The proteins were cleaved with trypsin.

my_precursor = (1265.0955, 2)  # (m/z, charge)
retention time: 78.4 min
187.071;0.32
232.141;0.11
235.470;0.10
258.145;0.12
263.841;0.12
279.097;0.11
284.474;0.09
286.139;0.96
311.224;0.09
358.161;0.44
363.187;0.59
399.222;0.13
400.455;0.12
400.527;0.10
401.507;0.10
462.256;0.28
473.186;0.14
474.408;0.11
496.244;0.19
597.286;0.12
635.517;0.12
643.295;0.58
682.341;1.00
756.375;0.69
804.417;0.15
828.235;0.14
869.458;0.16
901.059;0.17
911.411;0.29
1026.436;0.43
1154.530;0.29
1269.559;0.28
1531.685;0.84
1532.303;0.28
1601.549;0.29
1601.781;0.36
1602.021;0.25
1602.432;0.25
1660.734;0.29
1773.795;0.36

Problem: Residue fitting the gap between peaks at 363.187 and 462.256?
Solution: A gap of 99.069 fits valine (V), residue mass 99.068.

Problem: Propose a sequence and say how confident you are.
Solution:
* DAVIDELLEYVDKDNDGYVSEK (prob. 0.99)

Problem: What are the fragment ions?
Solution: y3 = 363.187, y4 = 462.256, y6 = 682.341, y8 = 911.411, y9 = 1026.436, y10 = 1154.530, y11 = 1269.559, y13 = 1531.685, y14 = 1660.734, b2 = 187.071, b3 = 286.139, b4 = 399.222, b6 = 643.295, b7 = 756.375, b8 = 869.458, b5-H2O = 496.244, a3 = 258.145, int(IDE) = 358.161

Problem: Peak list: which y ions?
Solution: y3, y4, y6, y8, y9, y10, y11, y13 and y14.

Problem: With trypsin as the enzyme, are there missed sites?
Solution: 1 missed, following K13.